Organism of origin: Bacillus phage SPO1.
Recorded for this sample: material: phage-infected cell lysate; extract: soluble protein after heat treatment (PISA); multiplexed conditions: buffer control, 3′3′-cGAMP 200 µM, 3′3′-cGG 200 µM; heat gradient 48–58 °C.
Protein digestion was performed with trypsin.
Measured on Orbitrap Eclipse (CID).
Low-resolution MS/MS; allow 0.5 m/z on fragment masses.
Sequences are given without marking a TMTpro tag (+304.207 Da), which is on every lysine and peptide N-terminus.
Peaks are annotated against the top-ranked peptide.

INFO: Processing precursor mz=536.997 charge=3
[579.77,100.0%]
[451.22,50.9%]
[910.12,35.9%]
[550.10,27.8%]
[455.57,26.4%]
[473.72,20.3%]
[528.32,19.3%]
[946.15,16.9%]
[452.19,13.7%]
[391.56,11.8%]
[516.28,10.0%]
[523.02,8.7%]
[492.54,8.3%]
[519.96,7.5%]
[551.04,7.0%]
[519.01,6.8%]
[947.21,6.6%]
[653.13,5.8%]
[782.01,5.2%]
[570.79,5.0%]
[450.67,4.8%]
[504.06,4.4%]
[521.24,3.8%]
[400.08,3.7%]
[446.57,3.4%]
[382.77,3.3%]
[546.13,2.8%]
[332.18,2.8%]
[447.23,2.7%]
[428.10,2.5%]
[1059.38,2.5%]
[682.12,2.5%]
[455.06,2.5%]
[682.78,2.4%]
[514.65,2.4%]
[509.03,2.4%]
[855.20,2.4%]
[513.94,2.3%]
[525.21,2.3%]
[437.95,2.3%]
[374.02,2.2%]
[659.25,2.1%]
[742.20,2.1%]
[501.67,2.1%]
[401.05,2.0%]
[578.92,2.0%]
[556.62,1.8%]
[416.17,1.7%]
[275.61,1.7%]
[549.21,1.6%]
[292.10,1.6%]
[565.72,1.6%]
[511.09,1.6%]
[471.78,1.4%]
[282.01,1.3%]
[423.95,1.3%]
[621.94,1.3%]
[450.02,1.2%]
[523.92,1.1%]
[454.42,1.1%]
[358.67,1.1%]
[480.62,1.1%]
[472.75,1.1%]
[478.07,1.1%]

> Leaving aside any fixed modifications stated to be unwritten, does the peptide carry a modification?
No, there is none to report.

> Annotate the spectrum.
y1 +K (451.22), y2 +V (550.10), y3 2+ +L (332.18), y5 2+ +DD (447.23), b2 +LQ (546.13), b3 +I (659.25), b6 +GDD (946.15), b6 2+ (473.72), b7 +L (1059.38), b8 2+ +V (579.77), y7-H2O 2+ (523.02), b2-H2O (528.32), y1 13C (452.19), y2 13C (551.04), b6 13C (947.21)

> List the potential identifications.
LQIGDDLVK
Estimated confidence: confident

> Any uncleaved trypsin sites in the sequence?
Zero.